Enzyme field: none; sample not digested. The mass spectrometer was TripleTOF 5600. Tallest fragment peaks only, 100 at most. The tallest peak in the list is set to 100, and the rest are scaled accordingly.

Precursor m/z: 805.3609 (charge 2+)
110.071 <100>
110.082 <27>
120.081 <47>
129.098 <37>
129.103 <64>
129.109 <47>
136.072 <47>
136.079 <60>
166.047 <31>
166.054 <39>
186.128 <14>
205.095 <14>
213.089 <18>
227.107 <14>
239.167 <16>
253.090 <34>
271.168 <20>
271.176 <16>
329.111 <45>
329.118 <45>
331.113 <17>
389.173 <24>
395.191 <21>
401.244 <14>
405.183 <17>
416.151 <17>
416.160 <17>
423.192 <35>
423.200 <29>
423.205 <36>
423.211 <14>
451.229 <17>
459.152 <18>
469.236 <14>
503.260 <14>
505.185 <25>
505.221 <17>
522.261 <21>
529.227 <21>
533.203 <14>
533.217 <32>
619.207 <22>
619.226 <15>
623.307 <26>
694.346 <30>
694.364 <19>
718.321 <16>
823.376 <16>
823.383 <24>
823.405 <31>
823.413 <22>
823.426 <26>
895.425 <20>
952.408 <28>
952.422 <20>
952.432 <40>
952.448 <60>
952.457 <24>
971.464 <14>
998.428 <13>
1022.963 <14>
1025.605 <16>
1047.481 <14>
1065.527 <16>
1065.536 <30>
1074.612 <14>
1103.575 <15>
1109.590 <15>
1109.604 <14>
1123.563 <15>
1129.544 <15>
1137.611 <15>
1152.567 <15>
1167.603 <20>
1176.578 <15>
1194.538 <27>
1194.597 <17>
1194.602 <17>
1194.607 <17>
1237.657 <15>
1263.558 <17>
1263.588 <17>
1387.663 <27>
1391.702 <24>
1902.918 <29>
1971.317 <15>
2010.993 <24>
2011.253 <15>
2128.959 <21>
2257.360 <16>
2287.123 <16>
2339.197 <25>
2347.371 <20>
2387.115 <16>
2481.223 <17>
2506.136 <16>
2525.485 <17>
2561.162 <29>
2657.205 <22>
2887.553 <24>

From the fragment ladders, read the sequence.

A neutral mass of 1608.707 Da follows from the precursor at m/z 805.3609 with charge 2+.

y-ion series, C-terminus onward, starting at 19.018 (water plus a proton):
y1 166.054: +147.036 = M(+15.99)
y2 329.118: +163.064 = Y
y3 416.151: +87.033 = S
MH+ - last y ion: 1193.56 = a gap of unknown composition

b ions, from the N-terminus, starting at a proton (1.007):
b2 253.090: +252.083 = a gap consistent with D + H
b4 423.200: +170.110 = a gap consistent with A + V, or G + L/I
b5 522.261: +99.061 = V
b6 623.307: +101.046 = T
b7 694.346: +71.039 = A
b8 823.405: +129.059 = E
b9 952.432: +129.027 = E
b10 1065.527: +113.095 = L/I

From b 1065.527, y 416.151 and the neutral mass: 129.04 = E

Partial sequence: {252.083}{170.110}VTAEELESYM[Oxidation]. Read L as L or I.

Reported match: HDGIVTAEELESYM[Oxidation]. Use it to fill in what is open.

252.083 Da is HD, whose residues add up to 252.086.
170.110 Da is GI, whose residues add up to 170.106.
Total: 1608.698 Da calculated, 1608.707 Da from the precursor.

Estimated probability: 99%
Fragment annotation: 110.07 imm. H | 166.05 y1 | 253.09 b2 | 329.12 y2 | 405.18 b4-H2O | 416.15 y3 | 423.20 b4 | 522.26 b5 | 623.31 b6 | 694.35 b7 | 823.41 b8 | 952.43 b9 | 1047.48 b10-H2O | 1065.53 b10 | 1176.58 b11-H2O | 1194.54 b11 | 1263.59 b12-H2O